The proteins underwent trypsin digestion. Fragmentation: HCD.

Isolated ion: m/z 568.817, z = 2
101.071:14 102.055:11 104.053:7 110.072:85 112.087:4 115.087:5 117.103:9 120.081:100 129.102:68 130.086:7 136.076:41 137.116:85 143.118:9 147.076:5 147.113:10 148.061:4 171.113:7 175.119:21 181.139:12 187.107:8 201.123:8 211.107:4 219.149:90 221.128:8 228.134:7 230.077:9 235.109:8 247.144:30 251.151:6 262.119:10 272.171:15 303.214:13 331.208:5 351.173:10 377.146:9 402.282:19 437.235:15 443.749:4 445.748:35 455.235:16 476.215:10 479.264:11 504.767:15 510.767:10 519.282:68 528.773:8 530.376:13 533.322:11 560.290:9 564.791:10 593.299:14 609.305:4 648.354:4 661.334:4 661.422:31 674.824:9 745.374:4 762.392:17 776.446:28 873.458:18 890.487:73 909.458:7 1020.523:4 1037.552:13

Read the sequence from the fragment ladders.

With m/z 568.817 and charge 2+, the precursor has a neutral mass of 1135.619 Da.

y ladder (C-terminus first), start = water + proton (19.018):
y1 147.113: +128.095 = K
y2 303.214: +156.101 = R
y3 402.282: +99.068 = V
y4 530.376: +128.094 = K
y5 661.422: +131.046 = M
y6 776.446: +115.024 = D
y7 890.487: +114.041 = N
y8 1037.552: +147.065 = F
Mass difference, last y ion to MH+: 99.07 = V

b ladder, starting at 1.007 for a proton, read from the N-terminus:
b2 247.144: +246.137 = a gap (could be F + V, in either order)
b4 476.215: +229.071 = a gap (could be D + N, in either order)

We match the spectrum to VFNDMKVRK, calculated mass 1135.617 Da.

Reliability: confident
Identified fragments:
| m/z | ion |
|---|---|
| 104.05 | M immonium |
| 112.09 | R-NH3 immonium |
| 120.08 | F immonium |
| 129.10 | y_1-H2O |
| 130.09 | y_1-NH3 |
| 147.11 | y_1 |
| 219.15 | a_2 |
| 230.08 | ND internal |
| 247.14 | b_2 |
| 262.12 | FN internal |
| 303.21 | y_2 |
| 331.21 | y_5++ |
| 377.15 | FND internal |
| 402.28 | y_3 |
| 437.24 | y_7-NH3++ |
| 445.75 | y_7++ |
| 476.22 | b_4 |
| 510.77 | y_8-NH3++ |
| 519.28 | y_8++ |
| 530.38 | y_4 |
| 661.42 | y_5 |
| 776.45 | y_6 |
| 873.46 | y_7-NH3 |
| 890.49 | y_7 |
| 1020.52 | y_8-NH3 |
| 1037.55 | y_8 |